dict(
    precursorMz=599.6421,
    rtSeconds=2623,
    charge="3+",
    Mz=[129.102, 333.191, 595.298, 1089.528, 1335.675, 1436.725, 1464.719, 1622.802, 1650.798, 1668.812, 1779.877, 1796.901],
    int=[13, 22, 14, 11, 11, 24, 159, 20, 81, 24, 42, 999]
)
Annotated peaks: 129.102 (y1-H2O), 333.191 (y2), 595.298 (b4), 1089.528 (y8), 1335.675 (b10), 1436.725 (a11), 1464.719 (b11), 1622.802 (y12-H2O), 1650.798 (b12), 1796.901 (parent)
Peptide: RQFYINVEREEWK [0.90]
Calculated mass: 1795.9006 Da
Source protein: Eukaryotic initiation factor 4A-I (EIF4A1, Q3SZ54)
Organism: Bos taurus
Observed mass: 1795.904 Da
Residues the ladder does not order: R1-Y4, N6-E10

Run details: The sample is from Bos taurus. Immunopeptidomics of Theileria parva-infected bovine lymphocyte cell lines with defined BoLA genotypes, to identify parasite peptides presented by BoLA-I and BoLA-DR as candidate T-cell antigens. These runs hold BoLA-DR (ILA-21) eluted peptides from individual cell lines, split into pooled odd and even HPLC fractions. The peptides were not produced by a protease digestion step.